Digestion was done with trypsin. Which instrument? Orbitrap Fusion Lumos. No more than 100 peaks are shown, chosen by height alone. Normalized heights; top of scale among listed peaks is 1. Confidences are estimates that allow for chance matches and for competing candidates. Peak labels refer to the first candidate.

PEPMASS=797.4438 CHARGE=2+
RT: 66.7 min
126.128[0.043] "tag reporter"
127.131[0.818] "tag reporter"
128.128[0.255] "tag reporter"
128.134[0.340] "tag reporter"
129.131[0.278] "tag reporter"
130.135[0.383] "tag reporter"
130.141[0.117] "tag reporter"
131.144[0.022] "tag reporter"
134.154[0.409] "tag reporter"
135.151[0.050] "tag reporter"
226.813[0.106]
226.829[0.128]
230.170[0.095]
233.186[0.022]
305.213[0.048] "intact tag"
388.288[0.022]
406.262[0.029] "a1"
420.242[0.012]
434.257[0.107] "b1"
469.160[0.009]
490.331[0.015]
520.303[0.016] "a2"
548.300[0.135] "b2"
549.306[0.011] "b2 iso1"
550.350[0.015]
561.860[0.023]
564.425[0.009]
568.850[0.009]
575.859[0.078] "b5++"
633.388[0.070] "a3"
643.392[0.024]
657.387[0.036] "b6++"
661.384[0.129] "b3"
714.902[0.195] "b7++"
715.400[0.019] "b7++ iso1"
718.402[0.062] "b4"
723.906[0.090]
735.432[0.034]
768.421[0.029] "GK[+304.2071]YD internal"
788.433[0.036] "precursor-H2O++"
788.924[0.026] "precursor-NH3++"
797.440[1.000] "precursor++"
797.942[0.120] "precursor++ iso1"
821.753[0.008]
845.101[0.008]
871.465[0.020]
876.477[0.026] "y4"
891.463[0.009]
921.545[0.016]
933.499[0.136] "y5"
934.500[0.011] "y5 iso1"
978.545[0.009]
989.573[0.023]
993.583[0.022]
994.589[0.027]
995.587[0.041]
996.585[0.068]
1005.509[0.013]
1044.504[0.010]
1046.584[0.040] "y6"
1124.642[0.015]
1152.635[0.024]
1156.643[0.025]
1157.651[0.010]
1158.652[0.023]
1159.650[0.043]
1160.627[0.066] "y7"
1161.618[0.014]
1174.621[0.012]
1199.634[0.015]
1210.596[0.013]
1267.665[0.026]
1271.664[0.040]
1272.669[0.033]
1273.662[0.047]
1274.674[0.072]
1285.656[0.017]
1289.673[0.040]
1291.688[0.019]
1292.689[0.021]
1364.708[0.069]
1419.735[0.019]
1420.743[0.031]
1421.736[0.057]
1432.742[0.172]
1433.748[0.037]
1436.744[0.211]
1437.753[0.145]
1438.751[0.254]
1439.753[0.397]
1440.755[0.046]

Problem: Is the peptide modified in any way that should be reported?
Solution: Yes, this peptide has a TMTpro tag on the N-terminus and a TMTpro tag on K5.

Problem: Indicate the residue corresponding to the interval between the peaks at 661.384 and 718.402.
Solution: Subtraction gives 57.018, which matches the residue mass of glycine (G) (57.021).

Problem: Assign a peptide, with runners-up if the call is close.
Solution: {"[+304.2071]-ENIGK[+304.2071]YDF": "99%"}

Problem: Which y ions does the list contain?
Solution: y4, y5, y6 and y7.